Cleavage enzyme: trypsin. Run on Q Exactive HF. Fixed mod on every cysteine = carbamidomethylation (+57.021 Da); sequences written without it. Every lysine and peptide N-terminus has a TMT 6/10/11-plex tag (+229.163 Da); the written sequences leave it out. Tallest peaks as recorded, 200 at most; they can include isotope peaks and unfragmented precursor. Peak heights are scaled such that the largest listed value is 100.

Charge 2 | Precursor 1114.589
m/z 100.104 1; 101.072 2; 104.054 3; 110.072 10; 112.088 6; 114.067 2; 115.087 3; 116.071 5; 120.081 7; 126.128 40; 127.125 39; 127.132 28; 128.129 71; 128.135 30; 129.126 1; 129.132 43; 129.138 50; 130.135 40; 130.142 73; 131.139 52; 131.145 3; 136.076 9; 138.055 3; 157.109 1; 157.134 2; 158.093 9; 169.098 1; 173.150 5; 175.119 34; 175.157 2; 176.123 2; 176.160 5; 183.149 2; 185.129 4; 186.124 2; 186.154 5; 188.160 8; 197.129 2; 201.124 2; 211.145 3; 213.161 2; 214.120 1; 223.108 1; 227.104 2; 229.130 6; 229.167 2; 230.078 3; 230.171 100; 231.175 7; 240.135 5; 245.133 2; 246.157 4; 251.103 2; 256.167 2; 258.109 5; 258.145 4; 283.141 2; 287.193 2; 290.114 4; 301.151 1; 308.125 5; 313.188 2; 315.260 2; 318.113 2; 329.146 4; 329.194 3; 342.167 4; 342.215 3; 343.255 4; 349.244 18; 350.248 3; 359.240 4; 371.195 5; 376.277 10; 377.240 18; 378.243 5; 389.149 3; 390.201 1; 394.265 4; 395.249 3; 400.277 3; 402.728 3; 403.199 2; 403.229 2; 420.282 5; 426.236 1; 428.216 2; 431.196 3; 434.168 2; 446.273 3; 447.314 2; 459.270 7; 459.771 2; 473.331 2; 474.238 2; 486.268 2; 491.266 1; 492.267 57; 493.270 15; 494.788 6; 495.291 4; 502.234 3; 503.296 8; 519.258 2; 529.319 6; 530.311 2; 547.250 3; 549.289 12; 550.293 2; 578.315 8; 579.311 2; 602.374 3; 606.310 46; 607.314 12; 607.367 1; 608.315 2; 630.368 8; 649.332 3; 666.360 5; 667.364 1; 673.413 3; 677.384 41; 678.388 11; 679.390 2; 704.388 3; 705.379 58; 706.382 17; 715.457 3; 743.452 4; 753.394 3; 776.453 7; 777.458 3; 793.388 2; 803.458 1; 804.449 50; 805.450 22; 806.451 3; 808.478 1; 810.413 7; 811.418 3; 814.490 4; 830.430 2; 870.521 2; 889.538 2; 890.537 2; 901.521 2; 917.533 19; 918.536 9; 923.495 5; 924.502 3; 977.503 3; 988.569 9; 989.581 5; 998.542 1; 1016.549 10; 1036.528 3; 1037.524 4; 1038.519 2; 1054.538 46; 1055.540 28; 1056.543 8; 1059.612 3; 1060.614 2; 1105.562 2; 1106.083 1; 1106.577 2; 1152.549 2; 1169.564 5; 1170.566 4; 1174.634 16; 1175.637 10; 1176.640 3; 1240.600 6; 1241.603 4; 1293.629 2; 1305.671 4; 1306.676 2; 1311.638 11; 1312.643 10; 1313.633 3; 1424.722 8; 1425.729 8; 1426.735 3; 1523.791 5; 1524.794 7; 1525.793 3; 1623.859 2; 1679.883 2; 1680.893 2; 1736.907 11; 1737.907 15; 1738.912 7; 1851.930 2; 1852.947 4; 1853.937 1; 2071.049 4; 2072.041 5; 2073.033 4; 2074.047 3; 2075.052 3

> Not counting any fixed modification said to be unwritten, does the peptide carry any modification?
No.

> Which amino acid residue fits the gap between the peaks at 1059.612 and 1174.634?
Difference 115.022, in line with aspartate (D) (residue mass 115.027).

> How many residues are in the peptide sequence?
20 residues.

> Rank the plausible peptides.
{"FDGGVVIAADMLGSYGSLAR": "99%"}

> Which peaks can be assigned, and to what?
175.119: y1 +R, 246.157: y2 +A, 359.240: y3 +L, 446.273: y4 +S, 503.296: y5 +G, 666.360: y6 +Y, 753.394: y7 +S, 810.413: y8 +G, 923.495: y9 +L, 1054.538: y10 +M, 1169.564: y11 +D, 1240.600: y12 +A, 1311.638: y13 +A, 1424.722: y14 +I, 1523.791: y15 +V, 1679.883: y17 +GV, 1736.907: y18 +G, 1851.930: y19 +D, 377.240: b1 +F, 492.267: b2 +D, 549.289: b3 +G, 606.310: b4 +G, 705.379: b5 +V, 804.449: b6 +V, 917.533: b7 +I, 988.569: b8 +A, 1059.612: b9 +A, 1174.634: b10 +D, 1305.671: b11 +M, 157.109: y1-H2O, 158.093: y1-NH3, 229.130: y2-NH3, 342.215: y3-NH3, 486.268: y5-NH3, 649.332: y6-NH3, 793.388: y8-NH3, 1036.528: y10-H2O, 519.258: y10-NH3(2+), 1152.549: y11-NH3, 1293.629: y13-H2O, 349.244: a1, 578.315: a4, 677.384: a5, 776.453: a6, 889.538: a7, 157.134: int IA-CO, 185.129: int IA, 201.124: int SL, 213.161: int VI, 214.120: int GGV, 223.108: int SY-CO, 230.078: int DGG, 240.135: int LGS-H2O, 245.133: int ML, 251.103: int SY, 256.167: int GVV, 258.109: int AAD, 258.145: int LGS, 290.114: int GSY-H2O, 308.125: int GSY, 313.188: int GGVV, 318.113: int ADM, 329.146: int DGGV, 371.195: int IAAD, 389.149: int AADM, 431.196: int ADML, 104.054: Imm-M, 112.088: Imm-R-NH3, 120.081: Imm-F, 136.076: Imm-Y, 230.171: whole tag, 126.128: reporter, 127.125: reporter, 127.132: reporter, 128.129: reporter, 128.135: reporter, 129.126: reporter, 129.132: reporter, 129.138: reporter, 130.135: reporter, 130.142: reporter, 131.139: reporter, 131.145: reporter, 176.123: y1+i, 231.175: whole tag+i, 350.248: a1+i, 378.243: b1+i, 493.270: b2+i, 550.293: b3+i, 607.314: b4+i, 608.315: b4+2i, 667.364: y6+i, 678.388: a5+i, 679.390: a5+2i, 706.382: b5+i, 777.458: a6+i, 805.450: b6+i, 806.451: b6+2i, 811.418: y8+i, 890.537: a7+i, 918.536: b7+i, 924.502: y9+i, 989.581: b8+i, 1037.524: y10-H2O+i, 1038.519: y10-H2O+2i, 1055.540: y10+i, 1056.543: y10+2i, 1060.614: b9+i, 1170.566: y11+i, 1175.637: b10+i, 1176.640: b10+2i, 1241.603: y12+i, 1306.676: b11+i, 1312.643: y13+i, 1425.729: y14+i, 1426.735: y14+2i, 1524.794: y15+i, 1525.793: y15+2i, 1680.893: y17+i, 1737.907: y18+i, 1738.912: y18+2i, 1852.947: y19+i, 1853.937: y19+2i

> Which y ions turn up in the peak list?
y1, y2, y3, y4, y5, y6, y7, y8, y9, y10, y11, y12, y13, y14, y15, y17, y18 and y19.

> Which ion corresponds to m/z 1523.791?
The ion y15 accounts for m/z 1523.791: the last 15 residues (VIAADMLGSYGSLAR), charge 1+.

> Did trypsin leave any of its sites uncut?
There are none.